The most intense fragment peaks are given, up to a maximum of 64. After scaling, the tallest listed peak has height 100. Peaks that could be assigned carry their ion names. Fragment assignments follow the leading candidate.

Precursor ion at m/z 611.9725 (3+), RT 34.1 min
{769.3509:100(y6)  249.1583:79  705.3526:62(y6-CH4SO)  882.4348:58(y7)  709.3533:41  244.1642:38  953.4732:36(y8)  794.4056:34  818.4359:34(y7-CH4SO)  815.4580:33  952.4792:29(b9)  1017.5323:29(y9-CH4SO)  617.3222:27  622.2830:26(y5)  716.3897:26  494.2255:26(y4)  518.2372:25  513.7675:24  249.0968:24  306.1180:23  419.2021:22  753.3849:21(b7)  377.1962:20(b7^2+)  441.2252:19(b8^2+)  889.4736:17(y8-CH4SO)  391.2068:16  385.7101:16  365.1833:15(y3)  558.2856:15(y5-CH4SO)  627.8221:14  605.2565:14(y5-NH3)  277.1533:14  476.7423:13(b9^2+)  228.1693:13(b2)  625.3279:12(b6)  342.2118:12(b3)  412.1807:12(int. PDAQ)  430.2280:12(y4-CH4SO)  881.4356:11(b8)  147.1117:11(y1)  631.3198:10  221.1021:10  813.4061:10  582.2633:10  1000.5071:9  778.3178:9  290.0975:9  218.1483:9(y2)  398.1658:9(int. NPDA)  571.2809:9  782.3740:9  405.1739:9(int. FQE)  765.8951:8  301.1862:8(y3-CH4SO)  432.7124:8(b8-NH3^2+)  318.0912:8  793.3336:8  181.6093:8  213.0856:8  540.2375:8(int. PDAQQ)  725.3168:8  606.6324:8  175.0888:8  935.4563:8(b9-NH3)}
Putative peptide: VKNPDAQQAIFQEM[Oxidation]AK, probability 99%
Formula: C79H128N22O26S
Intensity explained: 53%
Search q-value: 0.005
Order not fixed by the main ion series: V1-K2, P4-A6

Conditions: enzyme=trypsin. The instrument was Orbitrap Fusion Lumos, and the fragmentation method was HCD.